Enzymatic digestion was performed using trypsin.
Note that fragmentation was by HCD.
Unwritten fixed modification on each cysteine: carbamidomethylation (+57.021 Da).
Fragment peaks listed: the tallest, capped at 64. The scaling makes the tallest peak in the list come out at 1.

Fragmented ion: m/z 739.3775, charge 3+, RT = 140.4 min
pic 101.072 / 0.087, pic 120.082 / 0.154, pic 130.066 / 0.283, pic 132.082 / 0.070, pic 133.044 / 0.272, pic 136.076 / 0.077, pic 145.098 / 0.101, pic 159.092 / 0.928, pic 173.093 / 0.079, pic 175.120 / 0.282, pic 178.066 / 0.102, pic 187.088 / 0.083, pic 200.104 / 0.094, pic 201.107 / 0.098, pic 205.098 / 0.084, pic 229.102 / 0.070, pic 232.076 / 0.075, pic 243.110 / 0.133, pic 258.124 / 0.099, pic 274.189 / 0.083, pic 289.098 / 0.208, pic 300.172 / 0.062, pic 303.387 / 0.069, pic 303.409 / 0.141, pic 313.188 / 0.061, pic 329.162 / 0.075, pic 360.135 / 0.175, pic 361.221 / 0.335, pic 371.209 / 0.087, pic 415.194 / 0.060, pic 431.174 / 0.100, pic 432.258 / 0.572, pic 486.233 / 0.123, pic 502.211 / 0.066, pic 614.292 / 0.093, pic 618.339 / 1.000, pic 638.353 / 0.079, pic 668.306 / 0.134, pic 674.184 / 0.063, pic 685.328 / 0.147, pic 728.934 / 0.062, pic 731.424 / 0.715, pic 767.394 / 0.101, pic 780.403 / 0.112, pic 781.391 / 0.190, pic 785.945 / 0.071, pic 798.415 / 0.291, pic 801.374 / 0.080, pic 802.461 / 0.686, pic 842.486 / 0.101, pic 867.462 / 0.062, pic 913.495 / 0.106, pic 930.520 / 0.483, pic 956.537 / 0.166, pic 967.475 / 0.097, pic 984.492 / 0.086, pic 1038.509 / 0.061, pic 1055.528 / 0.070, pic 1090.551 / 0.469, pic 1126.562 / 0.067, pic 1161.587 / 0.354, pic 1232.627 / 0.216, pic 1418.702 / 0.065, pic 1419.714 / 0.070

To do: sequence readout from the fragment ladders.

A precursor at m/z 739.3775 with charge 3+ means a neutral mass of 2215.111 Da.

y ions: C-terminus first, starting mass water plus a proton (19.018):
y1 175.120: +156.102 = R
y2 274.189: +99.069 = V
y3 361.221: +87.032 = S
y4 432.258: +71.037 = A
y5 618.339: +186.081 = W
y6 731.424: +113.085 = L/I
y7 802.461: +71.037 = A
y8 930.520: +128.059 = Q
y9 1090.551: +160.031 = C(+57.02)
y10 1161.587: +71.036 = A
y11 1232.627: +71.040 = A
y12 1418.702: +186.075 = W
From the last y ion to the intact peptide (MH+): 797.42 = an unassigned stretch

b fragments, read from the N-terminus, starting with one proton (1.007):
b2 173.093: +172.086 = perhaps A + T (order unknown)
b4 415.194: +242.101 = perhaps N + Q (order unknown)
b5 486.233: +71.039 = A
b6 614.292: +128.059 = Q
b7 685.328: +71.036 = A
b8 798.415: +113.087 = L/I
b9 984.492: +186.077 = W
b10 1055.528: +71.036 = A
b11 1126.562: +71.034 = A

The steps fix <172.086><242.101>AQALWAACQALWASVR, where a mass stands for residues that they leave open. I and L are not distinguished.

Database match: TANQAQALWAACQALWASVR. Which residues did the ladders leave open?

172.086 = TA (calculated 172.085)
242.101 = NQ (calculated 242.102)
Peptide mass: 2215.096 Da (calculated).

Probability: 99%
Peak assignments: immonium Q (101.072), immonium C(cam) (133.044), a2 (145.098), immonium W (159.092), b2 (173.093), y1 (175.120), int QA (200.104), int AC (232.076), int NQ (243.110), int WA (258.124), y2 (274.189), int CQ (289.098), int LW (300.172), int QAL (313.188), int WAA (329.162), int ACQ (360.135), y3 (361.221), int ALW (371.209), b4 (415.194), int AACQ (431.174), y4 (432.258), b5 (486.233), b6 (614.292), y5 (618.339), b7-NH3 (668.306), b7 (685.328), y6 (731.424), b8-H2O (780.403), b8-NH3 (781.391), b8 (798.415), y7 (802.461), y8-NH3 (913.495), y8 (930.520), b9-NH3 (967.475), b9 (984.492), b10-NH3 (1038.509), b10 (1055.528), y9 (1090.551), b11 (1126.562), y10 (1161.587), y11 (1232.627), y12 (1418.702), y12 isotope (1419.714)